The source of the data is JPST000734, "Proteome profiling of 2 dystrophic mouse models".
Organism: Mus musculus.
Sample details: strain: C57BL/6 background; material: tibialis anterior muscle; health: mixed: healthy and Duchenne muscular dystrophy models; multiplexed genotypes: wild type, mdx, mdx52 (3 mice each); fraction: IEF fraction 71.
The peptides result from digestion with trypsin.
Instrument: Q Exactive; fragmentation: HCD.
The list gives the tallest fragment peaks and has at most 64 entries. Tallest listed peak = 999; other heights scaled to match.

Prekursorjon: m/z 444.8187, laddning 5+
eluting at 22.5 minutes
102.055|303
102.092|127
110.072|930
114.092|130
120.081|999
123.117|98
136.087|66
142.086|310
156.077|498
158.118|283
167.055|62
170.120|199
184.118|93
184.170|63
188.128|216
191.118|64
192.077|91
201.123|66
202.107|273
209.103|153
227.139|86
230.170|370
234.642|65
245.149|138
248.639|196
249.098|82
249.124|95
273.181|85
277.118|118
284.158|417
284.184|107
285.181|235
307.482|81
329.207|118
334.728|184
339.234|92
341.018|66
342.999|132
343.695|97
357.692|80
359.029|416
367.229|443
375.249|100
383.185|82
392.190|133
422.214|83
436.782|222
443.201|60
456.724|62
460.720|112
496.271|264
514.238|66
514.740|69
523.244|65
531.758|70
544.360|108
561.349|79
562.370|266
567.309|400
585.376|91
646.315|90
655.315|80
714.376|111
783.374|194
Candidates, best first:
1. (tmt)-HEAFESDLAAHQDRVEH 99%
Molecular formula: C92[13C]4H143N28[15N]O32 | Precursor mass error: +0.6 ppm | Share of listed intensity explained: 58% | Protein's organism: Mus musculus | Measured neutral mass: 2219.057 Da
Peaks accounted for: imm. E at 102.055, imm. H at 110.072, imm. F at 120.081, y1 at 156.077, b1++ at 184.118, internal AH at 209.103, intact tag at 230.170, b2++ at 248.639, internal FE-CO at 249.124, internal FE at 277.118, b3++ at 284.158, y7+++ at 307.482, a1 at 339.234, b4++ at 357.692, b1 at 367.229, y6-H2O++ at 383.185, y6++ at 392.190, b5++ at 422.214, b6-H2O++ at 456.724, y7++ at 460.720, b2 at 496.271, b7-H2O++ at 514.238, b7-H2O++ 13C at 514.740, b7++ at 523.244, y9++ at 531.758, b3 at 567.309, y5 at 655.315, b4 at 714.376, y6 at 783.374